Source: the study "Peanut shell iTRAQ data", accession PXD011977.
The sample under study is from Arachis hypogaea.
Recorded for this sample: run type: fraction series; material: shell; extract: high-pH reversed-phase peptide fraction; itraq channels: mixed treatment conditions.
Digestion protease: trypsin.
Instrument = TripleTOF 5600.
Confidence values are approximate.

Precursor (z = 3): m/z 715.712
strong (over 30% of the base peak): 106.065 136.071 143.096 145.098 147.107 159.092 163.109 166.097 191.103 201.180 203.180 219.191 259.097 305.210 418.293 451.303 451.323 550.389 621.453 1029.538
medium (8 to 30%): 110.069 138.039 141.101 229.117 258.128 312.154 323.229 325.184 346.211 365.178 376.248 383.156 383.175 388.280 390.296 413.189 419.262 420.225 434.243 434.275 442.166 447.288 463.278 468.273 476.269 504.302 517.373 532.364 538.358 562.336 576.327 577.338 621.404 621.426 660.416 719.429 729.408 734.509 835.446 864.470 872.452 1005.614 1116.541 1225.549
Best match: (+304.21)-AAEGSDEGFGWIAVK(+304.21)
Conf.: confident
Close rivals: -
Modifications: an iTRAQ 8-plex tag on the N-terminus and an iTRAQ 8-plex tag on K15
Monoisotopic mass: 2144.1363 Da
Matched intensity: 16%
Bond coverage: 8 of 14
Neutral mass: 2144.114 Da
Interpreted peaks: 159.092 -> imm(W), 451.323 -> y1, 550.389 -> y2, 376.248 -> b1, 621.426 -> y3, 734.509 -> y4, 576.327 -> b3, 447.288 -> b2, 1225.549 -> b10